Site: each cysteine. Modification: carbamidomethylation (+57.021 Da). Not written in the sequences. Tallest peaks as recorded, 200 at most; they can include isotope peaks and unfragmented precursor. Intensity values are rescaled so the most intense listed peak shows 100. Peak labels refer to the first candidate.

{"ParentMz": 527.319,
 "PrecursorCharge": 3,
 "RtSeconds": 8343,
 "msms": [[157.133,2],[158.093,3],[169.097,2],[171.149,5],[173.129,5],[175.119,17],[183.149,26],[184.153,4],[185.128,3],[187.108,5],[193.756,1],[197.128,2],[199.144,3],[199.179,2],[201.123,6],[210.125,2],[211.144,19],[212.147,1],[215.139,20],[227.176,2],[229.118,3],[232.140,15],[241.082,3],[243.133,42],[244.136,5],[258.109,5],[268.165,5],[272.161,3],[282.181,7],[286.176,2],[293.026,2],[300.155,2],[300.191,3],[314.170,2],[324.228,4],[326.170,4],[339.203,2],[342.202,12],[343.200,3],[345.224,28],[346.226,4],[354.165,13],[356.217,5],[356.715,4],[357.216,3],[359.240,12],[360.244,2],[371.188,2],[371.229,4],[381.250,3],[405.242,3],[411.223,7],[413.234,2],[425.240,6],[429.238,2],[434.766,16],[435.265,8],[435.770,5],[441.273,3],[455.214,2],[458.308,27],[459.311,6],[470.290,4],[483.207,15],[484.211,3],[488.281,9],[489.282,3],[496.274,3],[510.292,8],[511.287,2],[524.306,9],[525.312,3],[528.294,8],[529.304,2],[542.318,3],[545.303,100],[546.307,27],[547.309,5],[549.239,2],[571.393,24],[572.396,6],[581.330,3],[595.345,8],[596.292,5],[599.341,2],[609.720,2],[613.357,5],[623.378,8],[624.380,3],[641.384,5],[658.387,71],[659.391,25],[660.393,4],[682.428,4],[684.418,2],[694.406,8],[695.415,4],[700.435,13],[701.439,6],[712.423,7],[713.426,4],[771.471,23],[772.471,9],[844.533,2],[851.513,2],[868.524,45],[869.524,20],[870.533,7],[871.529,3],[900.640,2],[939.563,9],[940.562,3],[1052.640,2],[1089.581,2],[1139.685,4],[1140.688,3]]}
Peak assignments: 175.119 y1; 359.240 y3; 488.281 y4; 545.303 y5; 658.387 y6; 771.471 y7; 868.524 y8; 434.766 y8^2+; 939.563 y9; 1052.640 y10; 1139.685 y11; 243.133 b2; 342.202 b3; 441.273 b4; 641.384 b6; 712.423 b7; 158.093 y1-NH3; 510.292 b5-H2O; 623.378 b6-H2O; 694.406 b7-H2O; 215.139 a2; 157.133 int. IA-CO; 169.097 int. AP; 171.149 int. VV-CO; 173.129 int. SI-CO; 183.149 int. PL-CO; 185.128 int. IA; 187.108 int. VS; 199.144 int. VV; 199.179 int. LI-CO; 201.123 int. SI; 211.144 int. PL; 227.176 int. LI; 229.118 int. EV; 258.109 int. GEA; 268.165 int. VVS-H2O; 272.161 int. SIA; 282.181 int. IAP; 286.176 int. VVS; 300.155 int. IGE; 300.191 int. VSI; 314.170 int. EAI; 324.228 int. PLI; 371.229 int. VSIA; 381.250 int. PLIG; 581.330 int. PLIGEA; 184.153 int. PL-CO 13C; 212.147 int. PL 13C; 244.136 b2 13C; 360.244 y3 13C; 435.265 y8^2+ 13C; 435.770 y8^2+ 13C2; 489.282 y4 13C; 546.307 y5 13C; 547.309 y5 13C2; 624.380 b6-H2O 13C; 659.391 y6 13C; 660.393 y6 13C2; 695.415 b7-H2O 13C; 713.426 b7 13C; 772.471 y7 13C; 869.524 y8 13C; 870.533 y8 13C2; 871.529 y8 13C3; 940.562 y9 13C; 1140.688 y11 13C
Assignment: LEVVSIAPLIGEAIR
Assignment confidence: firm
Chemical formula: C72H126N18O21 | Monoisotopic mass: 1578.9345 Da | Cleavages seen: 12 of 14 | Protein: Ribose-phosphate pyrophosphokinase (prs, O67556) | Protein's organism: Aquifex aeolicus | Measured neutral mass: 1578.935 Da | Residues the ladder does not order: L1-E2, A13-I14

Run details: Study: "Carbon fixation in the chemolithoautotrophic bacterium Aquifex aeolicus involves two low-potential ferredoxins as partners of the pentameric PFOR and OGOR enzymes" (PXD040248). Organism: Aquifex aeolicus. Experimental condition: strain: VF5; material: cells; medium: SME mineral medium with thiosulfate under H2/CO2; time: late exponential phase; extract: total protein extract (5% SDS), S-Trap digestion. The peptides result from digestion with trypsin. Acquisition: HCD on Q Exactive.